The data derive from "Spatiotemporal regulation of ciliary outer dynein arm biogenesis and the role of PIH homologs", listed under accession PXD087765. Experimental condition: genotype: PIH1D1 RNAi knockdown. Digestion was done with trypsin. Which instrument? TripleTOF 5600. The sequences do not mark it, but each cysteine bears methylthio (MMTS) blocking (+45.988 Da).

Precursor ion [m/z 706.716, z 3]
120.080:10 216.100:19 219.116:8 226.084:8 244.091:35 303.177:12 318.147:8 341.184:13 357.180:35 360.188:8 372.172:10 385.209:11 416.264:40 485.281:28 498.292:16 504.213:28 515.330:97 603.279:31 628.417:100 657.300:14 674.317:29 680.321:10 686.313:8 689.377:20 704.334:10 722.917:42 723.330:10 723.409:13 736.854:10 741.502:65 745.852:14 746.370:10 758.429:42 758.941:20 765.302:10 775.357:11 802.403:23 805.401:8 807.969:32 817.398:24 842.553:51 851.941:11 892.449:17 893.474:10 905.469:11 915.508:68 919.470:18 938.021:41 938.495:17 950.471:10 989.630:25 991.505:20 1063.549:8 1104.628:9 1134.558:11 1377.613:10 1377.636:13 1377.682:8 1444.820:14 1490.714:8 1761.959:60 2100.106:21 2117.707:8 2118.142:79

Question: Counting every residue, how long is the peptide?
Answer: It has 18 residues.

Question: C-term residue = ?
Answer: R, that is, arginine.

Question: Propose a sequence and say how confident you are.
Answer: NEIM(+15.99)VAPDKDFTLIVIQR (high, 99%)

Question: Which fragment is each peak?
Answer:
  120.080 immonium F
  216.100 a2+
  226.084 b2-H2O+
  244.091 b2+
  303.177 y2+
  318.147 internal M(+15.99)VA
  341.184 internal PDK
  357.180 b3+
  416.264 y3+
  498.292 y4-NH3+
  504.213 b4+
  515.330 y4+
  603.279 b5+
  628.417 y5+
  657.300 b6-NH3+
  674.317 b6+
  680.321 b12-H2O++
  704.334 internal PDKDFT
  722.917 y12++
  723.409 y12++ isotope
  736.854 b13-H2O++
  741.502 y6+
  745.852 b13++
  758.429 y13++
  758.941 y13++ isotope
  802.403 b14++
  807.969 y14++
  842.553 y7+
  851.941 b15++
  938.021 y16++
  989.630 y8+
  1104.628 y9+
  1377.636 b12+
  1444.820 y12+
  1490.714 b13+
  1761.959 y15+
  2118.142 precursor+

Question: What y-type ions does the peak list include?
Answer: y2, y3, y4, y5, y6, y7, y8, y9, y12, y13, y14, y15 and y16.